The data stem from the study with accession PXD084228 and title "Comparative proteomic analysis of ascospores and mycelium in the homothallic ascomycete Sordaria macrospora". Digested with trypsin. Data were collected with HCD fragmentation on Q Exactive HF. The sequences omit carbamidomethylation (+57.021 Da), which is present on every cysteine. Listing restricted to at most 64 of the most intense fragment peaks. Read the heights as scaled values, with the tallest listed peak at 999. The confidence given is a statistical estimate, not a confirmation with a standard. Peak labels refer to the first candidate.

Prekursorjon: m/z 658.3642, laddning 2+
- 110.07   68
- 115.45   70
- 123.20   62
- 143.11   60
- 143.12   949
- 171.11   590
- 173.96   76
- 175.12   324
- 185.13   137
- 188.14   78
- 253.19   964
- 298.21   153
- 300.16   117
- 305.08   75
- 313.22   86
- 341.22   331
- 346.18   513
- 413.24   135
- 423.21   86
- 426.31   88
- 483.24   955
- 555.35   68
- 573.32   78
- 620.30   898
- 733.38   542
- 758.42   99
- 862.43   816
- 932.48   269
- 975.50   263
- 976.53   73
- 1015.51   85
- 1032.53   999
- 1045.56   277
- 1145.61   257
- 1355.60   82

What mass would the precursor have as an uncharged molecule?
1314.714 Da, found by subtracting 1.00728 from the m/z and multiplying the difference by 2.

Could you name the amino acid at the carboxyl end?
Arginine, symbol R.

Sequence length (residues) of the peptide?
It has 12 residues.

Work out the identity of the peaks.
y9 = 1032.53 | y4 = 483.24 | a2 = 143.12 | y5 = 620.30 | y7 = 862.43 | b2 = 171.11 | y6 = 733.38 | y3 = 346.18 | b4 = 341.22 | y1 = 175.12 | y8 = 975.50 | y10 = 1145.61 | int. IGLE = 413.24 | int. GLE = 300.16 | y7-NH3^2+ = 423.21 | a4 = 313.22 | y9-NH3 = 1015.51 | y10^2+ = 573.32 | H immonium = 110.07

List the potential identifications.
GIIGLEIHHGNR
Conf.: firm
Runners-up: none close